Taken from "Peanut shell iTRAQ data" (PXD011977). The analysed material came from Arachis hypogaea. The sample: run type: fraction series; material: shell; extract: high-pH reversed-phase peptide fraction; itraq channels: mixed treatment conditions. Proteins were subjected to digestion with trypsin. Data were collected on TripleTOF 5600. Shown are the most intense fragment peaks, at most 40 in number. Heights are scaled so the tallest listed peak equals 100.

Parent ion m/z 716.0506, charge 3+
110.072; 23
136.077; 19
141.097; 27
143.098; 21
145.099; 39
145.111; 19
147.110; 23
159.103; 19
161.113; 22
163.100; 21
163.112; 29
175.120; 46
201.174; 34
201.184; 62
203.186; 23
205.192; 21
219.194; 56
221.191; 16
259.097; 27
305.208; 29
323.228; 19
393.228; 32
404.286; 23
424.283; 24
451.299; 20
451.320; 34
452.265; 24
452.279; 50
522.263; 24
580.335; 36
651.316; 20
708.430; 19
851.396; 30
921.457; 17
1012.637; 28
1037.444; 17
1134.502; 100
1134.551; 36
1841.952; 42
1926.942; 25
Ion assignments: 175.120 [y_1], 393.228 [y_3], 522.263 [y_4], 651.316 [y_5], 851.396 [y_7], 1037.444 [y_9], 1134.502 [y_10], 452.279 [b_1], 580.335 [b_2], 1012.637 [b_3], 424.283 [a_1]
Matches:
- (itraq8)-FQK(itraq8)PGEAEEEFAR (confidence 99%)
Modifications: an iTRAQ 8-plex tag on the N-terminus and an iTRAQ 8-plex tag on K3; Explained intensity: 34%